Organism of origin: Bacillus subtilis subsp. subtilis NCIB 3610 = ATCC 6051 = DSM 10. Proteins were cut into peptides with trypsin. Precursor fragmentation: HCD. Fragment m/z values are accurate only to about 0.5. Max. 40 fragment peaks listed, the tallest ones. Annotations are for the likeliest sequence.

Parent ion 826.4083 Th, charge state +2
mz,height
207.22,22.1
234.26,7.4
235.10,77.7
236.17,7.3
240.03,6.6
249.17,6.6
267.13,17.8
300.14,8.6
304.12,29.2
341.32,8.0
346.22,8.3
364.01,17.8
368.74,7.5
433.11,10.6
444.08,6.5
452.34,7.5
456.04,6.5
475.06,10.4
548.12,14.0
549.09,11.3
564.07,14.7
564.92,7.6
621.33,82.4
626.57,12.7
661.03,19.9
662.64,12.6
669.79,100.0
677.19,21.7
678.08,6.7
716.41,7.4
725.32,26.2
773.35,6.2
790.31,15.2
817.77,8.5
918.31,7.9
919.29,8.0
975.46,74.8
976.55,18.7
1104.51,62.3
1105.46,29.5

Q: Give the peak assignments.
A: 304.12 is y2, 433.11 is y3, 548.12 is b5, 564.07 is y4, 621.33 is y10^2, 669.79 is y11^2, 677.19 is b6 or y5, 716.41 is b7-H2O, 725.32 is y12-H2O^2, 773.35 is y6-NH3, 790.31 is y6, 918.31 is y7, 975.46 is y8, 976.55 is y8 13C, 1104.51 is y9, 1105.46 is y9 13C

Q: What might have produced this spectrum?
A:
1. AIEPHEGQLLMEER - 99%

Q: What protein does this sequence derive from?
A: Putative 3-methyladenine DNA glycosylase (yxlJ, P94378), residues 105 to 118.

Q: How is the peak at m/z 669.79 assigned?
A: m/z 669.79 = y11^2; the last 11 residues (PHEGQLLMEER), charge 2+.

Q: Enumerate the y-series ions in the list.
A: y2, y3, y4, y6, y7, y8, y9, y10 and y11.

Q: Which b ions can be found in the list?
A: b5.